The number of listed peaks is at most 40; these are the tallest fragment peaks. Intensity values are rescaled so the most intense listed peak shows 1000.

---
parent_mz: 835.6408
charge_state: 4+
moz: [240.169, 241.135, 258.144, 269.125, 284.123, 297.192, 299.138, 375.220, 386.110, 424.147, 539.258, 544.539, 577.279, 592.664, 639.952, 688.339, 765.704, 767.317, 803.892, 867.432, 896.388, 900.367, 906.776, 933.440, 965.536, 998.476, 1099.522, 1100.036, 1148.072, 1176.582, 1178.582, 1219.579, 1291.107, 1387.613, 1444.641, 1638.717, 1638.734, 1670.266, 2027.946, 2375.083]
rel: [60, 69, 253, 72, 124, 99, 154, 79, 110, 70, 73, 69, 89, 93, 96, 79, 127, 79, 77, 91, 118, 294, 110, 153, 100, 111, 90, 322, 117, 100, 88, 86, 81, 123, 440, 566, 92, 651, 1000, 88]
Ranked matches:
- SLGPNSC[+57.0215]SANGPGLYLIH[+57.0215]GPNLYC[+57.0215]YSDVEK (confidence 0.40)
Measured neutral mass: 3338.534 Da
Interpreted peaks: 375.220: y(3) | 577.279: y(5) | 900.367: y(7) | 1387.613: y(11) | 1444.641: y(12) | 1638.717: y(13) | 2027.946: y(16) | 1099.522: y(18)^2+ | 1148.072: y(19)^2+ | 765.704: y(19)^3+ | 1176.582: y(20)^2+ | 258.144: b(3) | 1670.266: parent^2+ | 269.125: int. GPN

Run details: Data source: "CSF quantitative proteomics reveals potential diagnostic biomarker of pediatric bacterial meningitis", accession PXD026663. Taxonomy: Homo sapiens. Conditions of this sample: material: cerebrospinal fluid. For digestion, trypsin was used. Instrument of acquisition: Q Exactive. Note that fragments of known charge are reported as if singly charged.